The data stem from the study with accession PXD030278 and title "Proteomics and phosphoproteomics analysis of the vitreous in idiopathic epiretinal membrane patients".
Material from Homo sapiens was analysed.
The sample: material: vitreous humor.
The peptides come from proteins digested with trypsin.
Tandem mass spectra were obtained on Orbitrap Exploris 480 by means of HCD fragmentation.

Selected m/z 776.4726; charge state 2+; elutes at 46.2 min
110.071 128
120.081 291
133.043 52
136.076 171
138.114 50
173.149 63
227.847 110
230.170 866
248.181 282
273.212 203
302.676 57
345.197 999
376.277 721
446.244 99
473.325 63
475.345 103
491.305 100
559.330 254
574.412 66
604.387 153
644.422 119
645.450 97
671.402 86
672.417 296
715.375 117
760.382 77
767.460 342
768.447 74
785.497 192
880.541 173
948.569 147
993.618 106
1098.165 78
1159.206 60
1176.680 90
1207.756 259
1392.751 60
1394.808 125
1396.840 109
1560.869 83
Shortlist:
1. [TMT6plex]-N[Deamidated]TLIIYLDK[TMT6plex] | 99%
PTMs: a TMT 6/10/11-plex tag on the N-terminus, deamidation on N1 and a TMT 6/10/11-plex tag on K9
Elemental formula: C67[13C]8H124N12[15N]2O20
Calculated mass: 1550.9325 Da
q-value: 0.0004
Neutral mass: 1550.931 Da
Peak identities:
- y1+, 376.277
- y2+, 491.305
- y3+, 604.387
- y4+, 767.460
- y5+, 880.541
- y6+, 993.618
- y8+, 1207.756
- b1+, 345.197
- b2+, 446.244
- b3+, 559.330
- b4+, 672.417
- b5+, 785.497
- b6+, 948.569
- b8+, 1176.680
- a4+, 644.422
- imm Y, 136.076
- cleaved tag, 230.170